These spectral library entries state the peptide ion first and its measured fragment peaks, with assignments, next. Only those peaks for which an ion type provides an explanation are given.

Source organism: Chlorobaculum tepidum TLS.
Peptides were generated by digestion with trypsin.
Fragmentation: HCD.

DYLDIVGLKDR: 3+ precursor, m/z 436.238
[185.1648,6] [internal IV-CO] [201.1234,36] [internal LD-CO] [213.1596,2] [internal IV] [229.1183,24] [internal LD] [251.1026,100] [a2] [261.0868,4] [b2-H2O]
[270.1815,2] [internal IVG] [279.0981,8] [b2] [290.1459,5] [y2] [294.6770,8] [y5++] [328.1870,2] [internal DIV] [342.2023,7] [internal LDI]
[344.2109,16] [y6++] [400.7527,4] [y7++] [401.2148,3] [y3-NH3] [414.2363,2] [internal GLKD] [418.2412,11] [y3] [458.2668,8] [y8++]
[514.8090,4] [y9++] [531.3240,9] [y4] [571.3194,6] [y5-NH3] [588.3465,72] [y5] [670.3928,2] [y6-NH3] [687.4147,46] [y6]
[800.4976,9] [y7] [915.5244,9] [y8]
Estimated confidence: almost certain

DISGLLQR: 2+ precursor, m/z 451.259
[201.1233,100] [a2] [211.1084,1] [b2-H2O] [229.1182,11] [b2] [240.1340,2] [internal ISG-H2O] [242.1496,3] [internal LQ] [258.1447,7] [internal ISG]
[286.1510,6] [y2-NH3] [303.1776,5] [y2] [355.1610,2] [b4-H2O] [371.2267,1] [internal ISGL] [399.2357,4] [y3-NH3] [416.2614,11] [y3]
[529.3453,6] [y4] [569.3400,4] [y5-NH3] [586.3671,17] [y5] [655.3869,2] [y6-H2O] [656.3692,2] [y6-NH3] [673.3982,91] [y6]
Estimated confidence: almost certain

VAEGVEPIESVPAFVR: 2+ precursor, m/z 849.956
[258.1082,15] [internal AEG] [286.1397,12] [internal EGV] [300.1576,8] [b3] [357.1770,20] [b4] [572.3196,12] [y5-NH3] [589.3460,36] [y5]
[764.9052,9] [y14++] [775.4443,19] [y7] [904.4860,29] [y8] [1017.5746,8] [y9] [1114.6251,100] [y10] [1243.6686,41] [y11]
Estimated confidence: almost certain